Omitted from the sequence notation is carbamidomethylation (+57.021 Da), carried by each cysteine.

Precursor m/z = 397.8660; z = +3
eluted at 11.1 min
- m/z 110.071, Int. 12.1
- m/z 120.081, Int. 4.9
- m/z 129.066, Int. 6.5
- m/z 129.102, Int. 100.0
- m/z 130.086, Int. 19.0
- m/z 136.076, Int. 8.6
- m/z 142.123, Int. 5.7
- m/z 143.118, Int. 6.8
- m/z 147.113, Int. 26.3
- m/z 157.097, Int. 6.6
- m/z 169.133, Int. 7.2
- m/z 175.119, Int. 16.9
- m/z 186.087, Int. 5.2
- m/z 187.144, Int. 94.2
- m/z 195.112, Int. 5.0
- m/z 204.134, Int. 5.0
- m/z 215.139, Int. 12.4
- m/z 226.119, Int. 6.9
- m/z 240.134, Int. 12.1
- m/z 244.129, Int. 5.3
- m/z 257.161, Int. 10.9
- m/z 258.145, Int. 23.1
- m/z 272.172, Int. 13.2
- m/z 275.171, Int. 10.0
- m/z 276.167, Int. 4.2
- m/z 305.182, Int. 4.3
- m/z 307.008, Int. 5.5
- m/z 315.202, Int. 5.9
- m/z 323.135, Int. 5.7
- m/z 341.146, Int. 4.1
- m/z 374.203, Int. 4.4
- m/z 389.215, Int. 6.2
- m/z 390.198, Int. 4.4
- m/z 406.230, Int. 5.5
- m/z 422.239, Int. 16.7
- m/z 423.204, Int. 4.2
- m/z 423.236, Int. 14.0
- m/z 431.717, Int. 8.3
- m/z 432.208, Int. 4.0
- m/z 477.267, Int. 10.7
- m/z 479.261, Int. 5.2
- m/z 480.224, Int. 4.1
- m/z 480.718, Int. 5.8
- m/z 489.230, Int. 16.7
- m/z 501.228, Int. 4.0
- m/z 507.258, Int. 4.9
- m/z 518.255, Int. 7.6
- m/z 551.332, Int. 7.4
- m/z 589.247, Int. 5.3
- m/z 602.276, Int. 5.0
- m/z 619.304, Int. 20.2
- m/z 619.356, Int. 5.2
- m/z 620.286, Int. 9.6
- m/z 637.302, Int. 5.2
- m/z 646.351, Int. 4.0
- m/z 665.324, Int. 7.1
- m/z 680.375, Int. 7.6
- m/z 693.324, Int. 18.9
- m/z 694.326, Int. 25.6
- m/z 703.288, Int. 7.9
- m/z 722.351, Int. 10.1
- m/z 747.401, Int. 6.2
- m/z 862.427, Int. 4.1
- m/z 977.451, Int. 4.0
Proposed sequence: TLN(deam)DKTENQK (confident)
Modifications: deamidation on N3
Chemical formula: C48H82N14O21
Explained intensity: 55%
Cleavages seen: 8 of 9
Protein match: Leucine zipper transcription factor-like protein 1 (LZTFL1, Q9NQ48)
Residues: 225-234
Species: Homo sapiens
Neutral mass: 1190.576 Da
Order taken from the database: T1-L2
Marked peaks: y1-H2O at 129.102, y1-NH3 at 130.086, y1 at 147.113, a2 at 187.144, y3^2+ at 195.112, b2 at 215.139, y2-H2O at 257.161, y2-NH3 at 258.145, y2 at 275.171, y6^2+ at 374.203, y3 at 389.215, y7-NH3^2+ at 423.204, y7^2+ at 431.717, y8-H2O^2+ at 480.224, y8-NH3^2+ at 480.718, y8^2+ at 489.230, y4-NH3 at 501.228, y4 at 518.255, y5-NH3 at 602.276, y5 at 619.304, y6 at 747.401, y7 at 862.427, y8 at 977.451

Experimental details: Origin (species): Homo sapiens. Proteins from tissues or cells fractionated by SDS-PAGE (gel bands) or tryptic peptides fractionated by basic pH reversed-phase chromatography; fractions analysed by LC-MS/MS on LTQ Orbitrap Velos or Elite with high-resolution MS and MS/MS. Sample conditions: clinical group: histologically normal; time: adult; material: ovary; extract: SDS-PAGE gel protein fractionation; method: gel fractionation, LTQ Orbitrap Elite; fraction: 18. The sample was digested using trypsin. The experiment used HCD for fragmentation.